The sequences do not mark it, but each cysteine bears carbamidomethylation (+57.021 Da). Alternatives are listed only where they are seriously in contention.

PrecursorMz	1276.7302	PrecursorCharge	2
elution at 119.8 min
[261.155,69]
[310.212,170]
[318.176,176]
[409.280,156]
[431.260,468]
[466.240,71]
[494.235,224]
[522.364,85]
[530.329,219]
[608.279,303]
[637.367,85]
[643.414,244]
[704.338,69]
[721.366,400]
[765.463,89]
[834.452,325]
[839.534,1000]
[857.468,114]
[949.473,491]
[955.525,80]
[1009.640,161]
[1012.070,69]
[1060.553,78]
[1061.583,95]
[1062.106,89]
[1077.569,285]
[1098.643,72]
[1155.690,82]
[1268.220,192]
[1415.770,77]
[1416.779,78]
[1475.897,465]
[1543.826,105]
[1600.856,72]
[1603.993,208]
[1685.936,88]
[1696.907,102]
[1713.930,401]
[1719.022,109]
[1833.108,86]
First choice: NELHNLLDKPQLQGIPVLVLGNK [almost certain]
Elemental formula: C115H194N32O33; Mass error: -1.1 ppm; Explained intensity: 94%; Backbone bonds with an ion: 16 of 22; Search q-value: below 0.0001; Order taken from the database: N1-L3, P10-L12, P16-V17, N22-K23
Identified fragments:
| m/z | ion |
|---|---|
| 261.155 | y2 |
| 310.212 | int(IPV) |
| 318.176 | y3 |
| 409.280 | int(PVLV) |
| 431.260 | y4 |
| 466.240 | a4 |
| 494.235 | b4 |
| 522.364 | int(PVLVL) |
| 530.329 | y5 |
| 608.279 | b5 |
| 637.367 | int(PQLQGI) |
| 643.414 | y6 |
| 704.338 | b6-NH3 |
| 721.366 | b6 |
| 834.452 | b7 |
| 839.534 | y8 |
| 857.468 | b15++ |
| 949.473 | b8 |
| 955.525 | b17++ |
| 1009.640 | y10 |
| 1012.070 | b18++ |
| 1060.553 | b9-NH3 |
| 1077.569 | b9 |
| 1098.643 | y20++ |
| 1268.220 | parent-NH3++ |
| 1415.770 | b12 |
| 1416.779 | b12 iso1 |
| 1475.897 | y14 |
| 1543.826 | b13 |
| 1600.856 | b14 |
| 1603.993 | y15 |
| 1685.936 | a15 |
| 1696.907 | b15-NH3 |
| 1713.930 | b15 |
| 1719.022 | y16 |

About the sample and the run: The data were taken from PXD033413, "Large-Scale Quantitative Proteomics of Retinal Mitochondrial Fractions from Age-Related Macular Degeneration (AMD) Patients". Biological source: Homo sapiens. Experimental condition: material: retinal pigment epithelium, organelle-enriched fraction; clinical group: early AMD (Minnesota Grading System stage 2). Peptides were produced with trypsin as the protease. The mass spectrometer used for acquisition was Orbitrap Fusion Lumos.